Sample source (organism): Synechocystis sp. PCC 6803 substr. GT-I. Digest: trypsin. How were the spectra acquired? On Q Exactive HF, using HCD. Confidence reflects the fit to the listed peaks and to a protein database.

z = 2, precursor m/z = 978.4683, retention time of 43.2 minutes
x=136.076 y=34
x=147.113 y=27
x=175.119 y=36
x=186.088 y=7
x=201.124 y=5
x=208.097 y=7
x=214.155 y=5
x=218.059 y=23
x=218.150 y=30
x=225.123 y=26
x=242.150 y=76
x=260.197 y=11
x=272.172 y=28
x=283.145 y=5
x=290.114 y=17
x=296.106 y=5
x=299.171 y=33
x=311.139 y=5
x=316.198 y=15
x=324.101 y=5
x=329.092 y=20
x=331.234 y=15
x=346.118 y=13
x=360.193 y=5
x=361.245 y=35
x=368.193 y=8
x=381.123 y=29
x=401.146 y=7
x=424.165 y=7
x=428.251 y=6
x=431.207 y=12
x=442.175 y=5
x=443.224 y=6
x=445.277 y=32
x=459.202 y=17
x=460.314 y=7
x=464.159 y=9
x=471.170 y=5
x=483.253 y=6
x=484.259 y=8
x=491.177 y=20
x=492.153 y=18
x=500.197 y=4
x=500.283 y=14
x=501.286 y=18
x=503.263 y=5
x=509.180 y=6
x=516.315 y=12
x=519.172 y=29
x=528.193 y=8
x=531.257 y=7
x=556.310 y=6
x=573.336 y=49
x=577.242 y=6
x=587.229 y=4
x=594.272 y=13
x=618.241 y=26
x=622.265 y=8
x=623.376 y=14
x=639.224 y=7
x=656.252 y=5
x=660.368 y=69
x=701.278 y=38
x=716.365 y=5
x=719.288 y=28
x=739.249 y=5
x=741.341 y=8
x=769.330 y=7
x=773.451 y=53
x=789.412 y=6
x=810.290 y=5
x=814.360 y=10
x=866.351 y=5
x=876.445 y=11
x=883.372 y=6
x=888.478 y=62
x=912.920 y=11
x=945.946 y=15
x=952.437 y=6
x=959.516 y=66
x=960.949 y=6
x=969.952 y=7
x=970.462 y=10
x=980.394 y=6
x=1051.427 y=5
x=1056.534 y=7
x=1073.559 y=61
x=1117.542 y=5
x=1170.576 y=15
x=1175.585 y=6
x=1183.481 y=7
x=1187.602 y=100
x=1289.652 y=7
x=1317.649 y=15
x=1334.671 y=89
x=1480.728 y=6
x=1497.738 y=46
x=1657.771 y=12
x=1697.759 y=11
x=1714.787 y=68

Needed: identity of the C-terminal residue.
Lysine, written K.

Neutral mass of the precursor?
Neutral mass = 2 × (m/z − 1.00728) = 1954.922 Da.

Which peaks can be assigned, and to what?
147.11 -> y1, 218.15 -> y2, 331.23 -> y3, 445.28 -> y4, 516.32 -> y5, 573.34 -> y6, 660.37 -> y7, 773.45 -> y8, 888.48 -> y9, 959.52 -> y10, 1073.56 -> y11, 1187.60 -> y12, 1334.67 -> y13, 1497.74 -> y14, 1657.77 -> y15, 1714.79 -> y16, 242.15 -> b2, 299.17 -> b3, 459.20 -> b4, 622.27 -> b5, 769.33 -> b6, 883.37 -> b7, 1183.48 -> b10, 201.12 -> y2-NH3, 428.25 -> y4-NH3, 556.31 -> y6-NH3, 1056.53 -> y11-NH3, 1170.58 -> y12-NH3, 1317.65 -> y13-NH3, 1697.76 -> y16-NH3, 912.92 -> y17-H2O²⁺, 225.12 -> b2-NH3, 442.18 -> b4-NH3, 866.35 -> b7-NH3, 980.39 -> b8-NH3, 1051.43 -> b9-NH3, 214.16 -> a2, 431.21 -> a4, 594.27 -> a5, 741.34 -> a6, 969.95 -> precursor-NH3²⁺, 186.09 -> internal-QG, 218.06 -> internal-GC(+57.02), 283.15 -> internal-YF-CO, 296.11 -> internal-C(+57.02)Y-CO, 311.14 -> internal-YF, 324.10 -> internal-C(+57.02)Y, 346.12 -> internal-QGC(+57.02), 381.12 -> internal-GC(+57.02)Y, 471.17 -> internal-C(+57.02)YF, 509.18 -> internal-QGC(+57.02)Y, 528.19 -> internal-GC(+57.02)YF, 136.08 -> imm(Y), 970.46 -> precursor-NH3²⁺ isotope

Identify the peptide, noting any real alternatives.
LQGC(+57.02)YFNNADLSGANLAK, very strong, 99%

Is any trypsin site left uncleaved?
None present.

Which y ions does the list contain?
y1, y2, y3, y4, y5, y6, y7, y8, y9, y10, y11, y12, y13, y14, y15 and y16.

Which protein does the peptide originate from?
Sll0414 protein (sll0414, Q55112), residues 61 to 78.